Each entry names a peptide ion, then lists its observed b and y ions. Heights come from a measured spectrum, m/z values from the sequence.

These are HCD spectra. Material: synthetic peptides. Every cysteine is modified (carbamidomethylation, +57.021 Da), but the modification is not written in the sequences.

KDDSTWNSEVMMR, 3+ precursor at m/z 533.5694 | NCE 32
175.1190 [39] "y(1)"
219.1036 [2] "y(3)++"
244.1292 [6] "b(2)"
268.6378 [5] "y(4)++"
306.1594 [20] "y(2)"
359.1561 [7] "b(3)"
367.1612 [4] "b(6)++"
437.1999 [80] "y(3)"
446.1881 [7] "b(4)"
467.6987 [5] "b(8)++"
536.2683 [100] "y(4)"
547.2358 [33] "b(5)"
665.3109 [40] "y(5)"
733.3151 [20] "b(6)"
752.3430 [54] "y(6)"
847.3581 [10] "b(7)"
866.3859 [21] "y(7)"
934.3901 [5] "b(8)"
1063.4327 [4] "b(9)"

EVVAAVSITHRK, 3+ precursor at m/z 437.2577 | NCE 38
147.1128 [81] "y(1)"
229.1183 [49] "b(2)"
303.2139 [8] "y(2)"
371.2219 [29] "y(6)++"
420.7561 [14] "y(7)++"
440.2728 [20] "y(3)"
491.7932 [11] "y(9)++"
541.3205 [59] "y(4)"
541.3275 [59] "y(10)++"
654.4045 [18] "y(5)"
741.4366 [100] "y(6)"
769.4454 [10] "b(8)"
840.5050 [22] "y(7)"
911.5421 [25] "y(8)"
982.5792 [16] "y(9)"

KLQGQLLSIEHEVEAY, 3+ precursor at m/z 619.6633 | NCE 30
182.0812 [100] "y(1)"
242.1863 [2] "b(2)"
253.1183 [24] "y(2)"
278.1661 [1] "b(5)++"
334.7081 [1] "b(6)++"
370.2449 [2] "b(3)"
382.1609 [1] "y(3)"
391.2502 [1] "b(7)++"
555.3250 [5] "b(5)"
624.3589 [11] "b(11)++"
668.4090 [13] "b(6)"
688.8802 [41] "b(12)++"
738.4145 [28] "b(13)++"
781.4930 [3] "b(7)"
802.9358 [64] "b(14)++"
808.4017 [1] "y(14)++"
838.4543 [43] "b(15)++"
868.5251 [2] "b(8)"
876.3734 [1] "y(7)"
981.6091 [2] "b(9)"
1076.4895 [3] "y(9)"
1110.6517 [4] "b(10)"